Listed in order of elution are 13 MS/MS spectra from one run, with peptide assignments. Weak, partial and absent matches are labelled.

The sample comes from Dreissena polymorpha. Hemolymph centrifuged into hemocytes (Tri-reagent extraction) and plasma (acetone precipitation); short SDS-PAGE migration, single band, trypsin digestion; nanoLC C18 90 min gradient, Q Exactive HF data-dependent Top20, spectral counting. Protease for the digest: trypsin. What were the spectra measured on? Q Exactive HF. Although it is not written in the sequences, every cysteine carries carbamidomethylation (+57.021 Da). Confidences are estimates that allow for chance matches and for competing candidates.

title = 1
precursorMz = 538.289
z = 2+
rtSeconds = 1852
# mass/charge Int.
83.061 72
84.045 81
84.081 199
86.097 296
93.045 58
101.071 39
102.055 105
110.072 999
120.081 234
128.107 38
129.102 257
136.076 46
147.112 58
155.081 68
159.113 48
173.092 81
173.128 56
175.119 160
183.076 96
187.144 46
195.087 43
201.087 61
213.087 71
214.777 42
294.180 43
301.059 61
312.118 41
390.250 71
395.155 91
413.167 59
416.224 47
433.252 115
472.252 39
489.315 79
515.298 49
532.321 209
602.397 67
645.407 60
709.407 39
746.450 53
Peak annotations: L/I immonium 86.097; y4 532.321; y1 175.119; y3 433.252; a1 102.055; b2-H2O 183.076; a2 173.092; E-H2O immonium 84.045; b2 201.087; y5 645.407; b4-H2O 413.167; y6 746.450; y4-NH3 515.298; y3-NH3 416.224; b3-H2O 312.118
Possible peptides:
#1 EAETLVSK[Carbamyl]R (fairly high, 90%)

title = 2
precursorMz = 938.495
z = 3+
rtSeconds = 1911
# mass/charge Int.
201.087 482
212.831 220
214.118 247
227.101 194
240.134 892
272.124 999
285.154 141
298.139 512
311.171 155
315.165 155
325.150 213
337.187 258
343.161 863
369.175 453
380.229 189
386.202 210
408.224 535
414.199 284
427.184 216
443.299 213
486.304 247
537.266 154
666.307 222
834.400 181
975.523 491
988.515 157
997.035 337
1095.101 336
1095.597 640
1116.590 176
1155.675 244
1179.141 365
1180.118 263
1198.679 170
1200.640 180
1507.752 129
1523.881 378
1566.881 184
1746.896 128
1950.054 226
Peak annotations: no ion series assigned
Possible peptides: none found

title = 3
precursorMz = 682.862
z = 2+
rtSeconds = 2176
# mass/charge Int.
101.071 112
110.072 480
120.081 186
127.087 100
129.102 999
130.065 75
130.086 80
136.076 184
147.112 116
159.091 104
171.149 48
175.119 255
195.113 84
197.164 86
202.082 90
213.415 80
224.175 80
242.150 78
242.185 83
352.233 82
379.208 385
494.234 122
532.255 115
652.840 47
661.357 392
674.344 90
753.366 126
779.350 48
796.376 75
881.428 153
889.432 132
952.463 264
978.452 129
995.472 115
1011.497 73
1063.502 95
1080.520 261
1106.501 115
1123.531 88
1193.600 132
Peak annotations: y3 379.208; y1 175.119; F immonium 120.081; y8-NH3 978.452; y4 494.234; y8 995.472; y9-NH3 1106.501; Q immonium 101.071; parent-NH3^2 674.344; y9 1123.531; b2 242.185; b3-H2O 352.233; b2-H2O 224.175; y6 796.376; y6-NH3 779.350
Possible peptides:
#1 KLQAQMK[Carbamyl]DFGR (medium, 75%)
#2 something unlisted (very low, 25%)

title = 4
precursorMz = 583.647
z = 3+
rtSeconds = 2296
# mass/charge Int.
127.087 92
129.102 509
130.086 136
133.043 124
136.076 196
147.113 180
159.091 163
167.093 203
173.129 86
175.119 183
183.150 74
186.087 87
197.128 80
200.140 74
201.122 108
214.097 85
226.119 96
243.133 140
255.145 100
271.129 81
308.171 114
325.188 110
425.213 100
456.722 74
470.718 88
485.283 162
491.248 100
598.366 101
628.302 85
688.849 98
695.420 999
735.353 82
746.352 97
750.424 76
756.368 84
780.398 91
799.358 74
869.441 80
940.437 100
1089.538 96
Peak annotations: y6 695.420; y1 175.119; y4 485.283; C(cam) immonium 133.043; internal-HVA 308.171; internal-PLN 325.188; y5 598.366; y2-NH3 255.145; b8 940.437; b7 780.398; b8^2 470.718
Possible peptides:
#1 KSEHVAQCIPLNVPR selected as M+1 (fairly high, 90%)

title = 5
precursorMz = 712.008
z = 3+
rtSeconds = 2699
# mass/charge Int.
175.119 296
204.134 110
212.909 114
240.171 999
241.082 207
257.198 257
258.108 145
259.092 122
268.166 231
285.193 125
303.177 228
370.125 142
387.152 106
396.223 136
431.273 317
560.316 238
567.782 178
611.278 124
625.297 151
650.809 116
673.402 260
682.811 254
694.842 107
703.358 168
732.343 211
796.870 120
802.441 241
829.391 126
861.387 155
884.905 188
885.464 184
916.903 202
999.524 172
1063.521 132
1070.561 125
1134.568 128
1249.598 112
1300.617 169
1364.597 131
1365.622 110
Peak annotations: y3 431.273; y1 175.119; y5 673.402; a2 257.198; y11^2 682.811; y6 802.441; y4 560.316; b2-NH3 268.166; y2 303.177; y12^2 732.343; internal-EE-H2O 241.082; y15-NH3^2 916.903; y9^2 567.782; y8-CH4SO 999.524; y11-CH4SO 1300.617; y14^2 861.387; y10^2 625.297; internal-QE 258.108; b3-NH3 396.223; y8 1063.521; y11 1364.597; y9 1134.568; y14-CH4SO^2 829.391; b2 285.193; y9-CH4SO 1070.561; internal-EE 259.092; y13^2 796.870; y11-CH4SO^2 650.809; y10 1249.598; internal-QEE 387.152
Possible peptides:
#1 K[Carbamyl]LQEEVDDANM[Oxidation]ELEKQR (medium, 80%)
#2 [Carbamyl]-KLQEEVDDANM[Oxidation]ELEKQR (very low, 10%)
The doubt is over which residue is modified.

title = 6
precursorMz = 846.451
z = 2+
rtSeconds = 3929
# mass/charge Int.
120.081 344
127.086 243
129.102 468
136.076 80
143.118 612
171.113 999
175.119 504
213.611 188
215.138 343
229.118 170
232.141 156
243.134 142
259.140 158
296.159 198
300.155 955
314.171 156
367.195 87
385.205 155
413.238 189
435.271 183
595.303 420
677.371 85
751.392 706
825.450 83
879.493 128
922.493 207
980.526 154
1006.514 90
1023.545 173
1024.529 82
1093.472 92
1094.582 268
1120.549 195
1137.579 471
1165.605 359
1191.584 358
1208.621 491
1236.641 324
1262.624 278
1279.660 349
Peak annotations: b2 171.113; b3 300.155; y6 751.392; a2 143.118; y1 175.119; y10 1208.621; y9 1137.579; y4 595.303; y10-NH3 1191.584; y11 1279.660; F immonium 120.081; internal-EL-CO 215.138; y11-NH3 1262.624; y7 922.493; internal-ELA-H2O 296.159; y9-NH3 1120.549; b4 413.238; y3 435.271; y8 1023.545; internal-VE 229.118; internal-ELA 314.171; b10-H2O 980.526; internal-EL 243.134; y8-NH3 1006.514
Possible peptides:
#1 AVELAANTK[Carbamyl]GVCFIR (fairly high, 90%)

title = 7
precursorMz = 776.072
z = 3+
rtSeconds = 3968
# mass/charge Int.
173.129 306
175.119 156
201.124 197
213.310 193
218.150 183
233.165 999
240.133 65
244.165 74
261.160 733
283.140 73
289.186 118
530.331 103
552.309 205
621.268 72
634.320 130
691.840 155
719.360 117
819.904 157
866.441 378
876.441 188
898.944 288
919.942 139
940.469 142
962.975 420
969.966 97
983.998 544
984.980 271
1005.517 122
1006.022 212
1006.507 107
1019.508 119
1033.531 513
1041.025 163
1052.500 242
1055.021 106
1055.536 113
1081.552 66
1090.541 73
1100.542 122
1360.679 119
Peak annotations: a2 233.165; b2 261.160; y20^2 983.998; y21^2 1033.531; b19^2 962.975; b17^2 898.944; y2-NH3 201.124; y18^2 876.441; y2 218.150; y17^2 819.904; y19^2 940.469; b20^2 1019.508; b13 1360.679; y3 289.186; b21^2 1055.021; y6 530.331; b22^2 1090.541; y11 1081.552
Possible peptides:
#1 FLVSQLAAGRSDDVTVDAGLAAK, carrying a sodium ion in place of a proton (+21.982 Da) at an undetermined site (fairly high, 90%)

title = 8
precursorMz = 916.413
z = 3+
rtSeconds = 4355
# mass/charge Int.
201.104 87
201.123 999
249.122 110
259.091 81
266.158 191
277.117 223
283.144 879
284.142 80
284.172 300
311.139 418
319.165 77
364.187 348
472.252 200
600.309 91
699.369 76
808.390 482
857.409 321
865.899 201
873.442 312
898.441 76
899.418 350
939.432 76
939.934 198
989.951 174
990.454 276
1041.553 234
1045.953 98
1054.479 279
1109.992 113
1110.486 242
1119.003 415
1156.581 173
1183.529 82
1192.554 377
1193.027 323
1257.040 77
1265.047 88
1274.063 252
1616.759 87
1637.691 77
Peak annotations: b2 201.123; internal-YF-CO 283.144; y13^2 808.390; internal-YF 311.139; y18^2 1119.003; b3 364.187; y2 284.172; y17^2 1054.479; y16^2 M+1 990.454; y20^2 1274.063; y18-NH3^2 1110.486; y8 1041.553; internal-FE 277.117; y14^2 865.899; y4 472.252; y16^2 989.951; y9 1156.581; y18-H2O^2 1109.992; internal-TF 249.122; y17-NH3^2 1045.953; y5 600.309; y20-H2O^2 1265.047; y19-H2O^2 1183.529; internal-EE 259.091; y15^2 939.432; y6 699.369
Possible peptides:
#1 TVYFEETFDSGWEDRWVQSTHK (high, 99%)

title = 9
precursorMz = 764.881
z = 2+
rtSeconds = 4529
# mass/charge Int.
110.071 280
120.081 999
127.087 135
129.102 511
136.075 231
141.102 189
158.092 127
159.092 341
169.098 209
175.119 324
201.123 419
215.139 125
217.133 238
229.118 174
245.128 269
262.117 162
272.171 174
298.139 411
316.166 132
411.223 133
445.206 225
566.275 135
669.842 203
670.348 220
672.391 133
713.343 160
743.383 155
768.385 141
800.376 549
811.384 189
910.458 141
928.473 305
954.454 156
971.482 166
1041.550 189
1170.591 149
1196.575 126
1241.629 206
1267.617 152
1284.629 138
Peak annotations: F immonium 120.081; y6 800.376; internal-PAE 298.139; y1 175.119; b2 245.128; a2 217.133; Y immonium 136.075; b4 445.206; internal-PA 169.098; internal-PA-CO 141.102; y2 272.171; y7 971.482; y5 713.343; y7-NH3 954.454; y10-NH3 1267.617; y10 1284.629; y4 566.275; internal-PAEI 411.223; b3 316.166; y1-NH3 158.092; y9-NH3 1196.575
Possible peptides:
#1 FPAEIK[Carbamyl]SFYMPR (low, 60%)
#2 [Carbamyl]-FPAEIKSFYMPR (very low, 25%)
#3 something unlisted (very low, 15%)
The doubt is over which residue is modified.

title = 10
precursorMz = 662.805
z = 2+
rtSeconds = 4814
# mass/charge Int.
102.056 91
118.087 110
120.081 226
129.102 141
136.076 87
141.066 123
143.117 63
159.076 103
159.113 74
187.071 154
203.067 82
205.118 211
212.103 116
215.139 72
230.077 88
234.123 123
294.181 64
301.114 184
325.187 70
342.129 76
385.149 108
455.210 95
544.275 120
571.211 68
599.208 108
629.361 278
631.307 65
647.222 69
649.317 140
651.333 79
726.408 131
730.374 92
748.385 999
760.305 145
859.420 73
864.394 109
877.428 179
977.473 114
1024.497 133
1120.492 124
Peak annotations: no ion series assigned
Possible peptides: no reliable match

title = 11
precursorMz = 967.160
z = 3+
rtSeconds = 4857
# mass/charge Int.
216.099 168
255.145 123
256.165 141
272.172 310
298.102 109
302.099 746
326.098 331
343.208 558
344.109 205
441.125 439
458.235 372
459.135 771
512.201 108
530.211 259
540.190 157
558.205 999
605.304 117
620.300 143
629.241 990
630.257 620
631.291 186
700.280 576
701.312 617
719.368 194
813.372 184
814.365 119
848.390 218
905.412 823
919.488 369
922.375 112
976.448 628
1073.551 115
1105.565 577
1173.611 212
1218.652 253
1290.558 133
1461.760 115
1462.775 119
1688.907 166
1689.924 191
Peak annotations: y9 1105.565; b4 458.235; y8 919.488; y10 1218.652; y6 719.368; y14 M+1 1689.924; b2 216.099; y14 1688.907; y5 620.300; y12 M+1 1462.775; b5 605.304; y12 1461.760; y18^2 1073.551
Possible peptides:
#1 TNNKFFCPTVNLDKLWSLVSEQTR selected as M+2 (fairly high, 90%)

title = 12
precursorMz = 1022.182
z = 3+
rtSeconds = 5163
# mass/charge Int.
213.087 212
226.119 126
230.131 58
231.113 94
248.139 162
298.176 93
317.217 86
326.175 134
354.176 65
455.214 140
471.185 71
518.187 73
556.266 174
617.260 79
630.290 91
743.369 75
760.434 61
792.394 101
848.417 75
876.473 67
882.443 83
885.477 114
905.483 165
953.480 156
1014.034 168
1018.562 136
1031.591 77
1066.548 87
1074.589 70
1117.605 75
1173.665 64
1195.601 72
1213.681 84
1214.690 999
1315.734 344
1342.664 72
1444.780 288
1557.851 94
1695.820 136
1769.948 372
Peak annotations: no ion series assigned
Possible peptides: no reliable match

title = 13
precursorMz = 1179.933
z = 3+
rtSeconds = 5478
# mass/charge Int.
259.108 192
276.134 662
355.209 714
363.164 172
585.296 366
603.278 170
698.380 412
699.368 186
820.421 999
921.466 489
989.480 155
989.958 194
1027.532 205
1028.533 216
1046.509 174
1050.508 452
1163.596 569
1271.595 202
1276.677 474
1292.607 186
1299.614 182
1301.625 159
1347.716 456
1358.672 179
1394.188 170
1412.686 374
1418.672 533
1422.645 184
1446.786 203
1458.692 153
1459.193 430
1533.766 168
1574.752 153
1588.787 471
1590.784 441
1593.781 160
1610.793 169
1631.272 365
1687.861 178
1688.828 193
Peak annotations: y7 820.421; y10 1163.596; y8 921.466; y11 1276.677; y12 1347.716; y9 1050.508; b6 698.380; b5 585.296; y13 1446.786; b17^2 989.958; b18^2 1046.509; internal-PINYD 603.278
Possible peptides:
#1 DLRAELKCETSGNFEN[Deamidated]LLVALLETPINYDAK (very low, 25%)
#2 DLRAELKCETSGN[Deamidated]FENLLVALLETPINYDAK (very low, 15%)
#3 something unlisted (low, 60%)
The doubt is over which residue is modified.